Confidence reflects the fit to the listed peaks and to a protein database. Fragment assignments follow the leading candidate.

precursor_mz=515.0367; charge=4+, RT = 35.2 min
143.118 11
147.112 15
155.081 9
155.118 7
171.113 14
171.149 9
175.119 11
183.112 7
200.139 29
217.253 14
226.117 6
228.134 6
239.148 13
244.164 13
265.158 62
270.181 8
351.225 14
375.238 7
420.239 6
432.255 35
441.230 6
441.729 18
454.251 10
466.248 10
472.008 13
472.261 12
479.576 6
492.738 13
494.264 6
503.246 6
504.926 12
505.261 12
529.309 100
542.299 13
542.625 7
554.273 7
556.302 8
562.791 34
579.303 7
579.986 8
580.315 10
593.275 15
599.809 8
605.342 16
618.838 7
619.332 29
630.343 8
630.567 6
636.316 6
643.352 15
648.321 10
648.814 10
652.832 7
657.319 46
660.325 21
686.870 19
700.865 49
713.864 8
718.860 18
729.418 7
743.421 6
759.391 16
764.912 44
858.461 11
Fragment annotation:
y1	175.119
y3	375.238
y4	432.255
y5	529.309
y5²⁺	265.158
y15³⁺	605.342
y15⁴⁺	454.251
b7²⁺	441.729
b9²⁺	562.791
b10²⁺	619.332
b11²⁺	700.865
b12²⁺	764.912
b13³⁺	542.625
b2-H2O	226.117
b9-NH3²⁺	554.273
internal GL-CO	143.118
internal PG	155.081
internal GL	171.113
ID: KDNRRPDLEIYKPGLSR
ID confidence: high
Chemical formula: C89H149N29O27 | Calculated monoisotopic mass: 2056.1178 Da | Mass error: -0.0 ppm | Organism: Mus musculus

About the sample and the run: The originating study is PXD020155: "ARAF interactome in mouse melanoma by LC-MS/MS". The specimen is from Mus musculus. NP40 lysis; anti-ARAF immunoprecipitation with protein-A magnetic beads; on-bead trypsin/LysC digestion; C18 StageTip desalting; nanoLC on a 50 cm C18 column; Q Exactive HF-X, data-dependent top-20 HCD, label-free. Recorded for this sample: strain: NRAS-mutated mouse melanoma cells; material: cultured melanoma cells; medium: HAM F-12 with 10% fetal bovine serum; extract: anti-ARAF immunoprecipitation, on-bead tryptic digest. Digestion: trypsin. Spectra from Q Exactive HF-X, fragmentation method HCD.